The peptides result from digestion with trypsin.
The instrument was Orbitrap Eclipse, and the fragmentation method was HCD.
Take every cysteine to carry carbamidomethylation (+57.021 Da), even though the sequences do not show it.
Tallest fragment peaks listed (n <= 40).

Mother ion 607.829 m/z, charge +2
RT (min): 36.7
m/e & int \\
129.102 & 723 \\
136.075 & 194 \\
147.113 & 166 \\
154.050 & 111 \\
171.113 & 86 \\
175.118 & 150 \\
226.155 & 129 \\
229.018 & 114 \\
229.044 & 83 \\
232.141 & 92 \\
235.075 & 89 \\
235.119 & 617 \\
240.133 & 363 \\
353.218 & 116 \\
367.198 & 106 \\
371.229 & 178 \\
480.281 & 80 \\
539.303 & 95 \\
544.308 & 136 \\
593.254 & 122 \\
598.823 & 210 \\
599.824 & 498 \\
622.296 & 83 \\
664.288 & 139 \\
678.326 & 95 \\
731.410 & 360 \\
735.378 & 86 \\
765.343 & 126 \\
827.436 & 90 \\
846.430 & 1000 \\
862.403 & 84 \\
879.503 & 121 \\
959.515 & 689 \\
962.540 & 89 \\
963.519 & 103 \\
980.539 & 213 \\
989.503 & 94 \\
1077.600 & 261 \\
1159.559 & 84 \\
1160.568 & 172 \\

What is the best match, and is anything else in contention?
HPTTGQILGYK
P(correct): 0.99
Competing matches: none

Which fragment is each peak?
y1-H2O	129.10
Y immonium	136.08
y1	147.11
b2	235.12
y3	367.20
y4	480.28
y10++	539.30
parent-H2O++	598.82
b6	622.30
b7	735.38
y8	879.50
y9-H2O	962.54
y9-NH3	963.52
y9	980.54
y10	1077.60
Apparently also in the isolation window: SM[+15.9949]SDPKPLSPTADESSR (3+, m/z 607.61): y1 175.12, b2 235.08, y5 593.25, y6 664.29, y7 765.34, y11 1159.56